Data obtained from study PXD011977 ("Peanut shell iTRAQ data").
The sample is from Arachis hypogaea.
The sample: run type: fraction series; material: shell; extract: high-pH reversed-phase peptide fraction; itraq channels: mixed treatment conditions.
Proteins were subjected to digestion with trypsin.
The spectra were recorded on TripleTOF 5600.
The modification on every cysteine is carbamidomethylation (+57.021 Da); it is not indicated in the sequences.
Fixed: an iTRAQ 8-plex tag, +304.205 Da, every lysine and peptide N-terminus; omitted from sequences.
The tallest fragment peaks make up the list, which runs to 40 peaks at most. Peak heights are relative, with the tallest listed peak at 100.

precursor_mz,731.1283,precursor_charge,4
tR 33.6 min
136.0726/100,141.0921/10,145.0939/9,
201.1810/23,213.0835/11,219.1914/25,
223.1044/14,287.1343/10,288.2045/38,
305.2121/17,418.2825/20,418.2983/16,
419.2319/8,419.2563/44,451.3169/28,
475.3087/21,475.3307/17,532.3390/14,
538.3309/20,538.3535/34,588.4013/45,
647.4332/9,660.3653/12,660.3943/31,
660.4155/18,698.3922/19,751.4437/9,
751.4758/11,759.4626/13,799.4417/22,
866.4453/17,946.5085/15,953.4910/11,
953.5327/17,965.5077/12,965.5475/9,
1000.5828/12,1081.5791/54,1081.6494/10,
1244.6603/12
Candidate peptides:
1. NLQVTASYPDGQSYQVSYNVDLR [0.90]
Mods: only the fixed ones
Theoretical neutral mass: 2920.4510 Da
Error: +11.3 ppm
Share of listed intensity explained: 24%
Bonds covered: 7 of 22
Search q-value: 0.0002
Precursor neutral mass: 2920.484 Da
Marked peaks: {"y2": 288.2045, "y7": 866.4453, "y8": 965.5077, "b1": 419.2563, "b2": 532.3390, "b3": 660.3943, "b4": 759.4626, "b7-H2O": 1000.5828, "tag ion": 305.2121}